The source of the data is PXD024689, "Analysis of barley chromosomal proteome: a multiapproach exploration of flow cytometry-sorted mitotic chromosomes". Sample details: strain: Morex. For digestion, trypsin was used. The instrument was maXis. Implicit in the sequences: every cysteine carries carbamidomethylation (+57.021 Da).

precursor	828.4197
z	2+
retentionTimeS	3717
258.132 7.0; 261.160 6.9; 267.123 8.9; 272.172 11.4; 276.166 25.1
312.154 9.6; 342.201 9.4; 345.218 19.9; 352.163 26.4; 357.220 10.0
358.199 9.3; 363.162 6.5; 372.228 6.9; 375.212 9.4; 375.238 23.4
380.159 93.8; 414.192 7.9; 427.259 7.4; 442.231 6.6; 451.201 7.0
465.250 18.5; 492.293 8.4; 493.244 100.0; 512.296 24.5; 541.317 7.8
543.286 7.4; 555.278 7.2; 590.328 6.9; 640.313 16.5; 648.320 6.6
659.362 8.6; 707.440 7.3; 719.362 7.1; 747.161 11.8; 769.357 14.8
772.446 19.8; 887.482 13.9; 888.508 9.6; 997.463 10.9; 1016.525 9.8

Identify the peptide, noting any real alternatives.
(ac)-AEHLFEDIFHVTR
Match confidence: 0.99

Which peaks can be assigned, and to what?
261.16: internal-LF, 276.17: y2+, 352.16: a3+, 375.24: y3+, 380.16: b3+, 465.25: a4+, 493.24: b4+, 512.30: y4+, 640.31: b5+, 659.36: y5+, 769.36: b6+, 772.45: y6+, 887.48: y7+, 997.46: b8+, 1016.53: y8+

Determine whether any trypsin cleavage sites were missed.
No missed sites.